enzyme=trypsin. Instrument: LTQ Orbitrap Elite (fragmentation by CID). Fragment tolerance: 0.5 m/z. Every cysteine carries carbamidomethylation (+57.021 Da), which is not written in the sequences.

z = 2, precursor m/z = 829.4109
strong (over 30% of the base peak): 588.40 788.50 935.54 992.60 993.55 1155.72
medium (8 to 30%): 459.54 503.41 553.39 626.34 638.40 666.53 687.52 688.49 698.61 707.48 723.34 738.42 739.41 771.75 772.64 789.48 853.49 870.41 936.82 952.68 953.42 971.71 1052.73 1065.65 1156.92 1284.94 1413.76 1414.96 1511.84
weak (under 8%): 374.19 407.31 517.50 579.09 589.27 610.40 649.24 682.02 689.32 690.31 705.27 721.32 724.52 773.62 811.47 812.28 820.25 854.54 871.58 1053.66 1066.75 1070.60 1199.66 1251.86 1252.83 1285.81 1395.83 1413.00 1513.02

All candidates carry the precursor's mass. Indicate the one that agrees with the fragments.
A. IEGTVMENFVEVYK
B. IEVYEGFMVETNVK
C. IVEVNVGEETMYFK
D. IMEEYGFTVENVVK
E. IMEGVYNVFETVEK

Select D (IMEEYGFTVENVVK). b and y ions with a match: 2 for A, 5 for B, 6 for C, 21 for D and 7 for E.

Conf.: high, 99%
Peak identities: y5 (588.40); y6 +V (687.52); y7 +T (788.50); y8 +F (935.54); y9 +G (992.60); y10 +Y (1155.72); y12 +EE (1413.76); y12^2+ (707.48); b3 +IME (374.19); b4 +E (503.41); b5 +Y (666.53); b6 +G (723.34); b7 +F (870.41); b9 +TV (1070.60); b10 +E (1199.66); b13 +NVV (1511.84); y12-H2O (1395.83); y12-H2O^2+ (698.61); b6-H2O (705.27); b8-H2O (953.42); a5 (638.40); y8-H2O^2+ or y4 (459.54); y5 isotope (589.27); y6 isotope (688.49); b6 isotope (724.52); y7 isotope (789.48); b7 isotope (871.58); y9 isotope (993.55); y12 isotope (1414.96); b13 isotope (1513.02)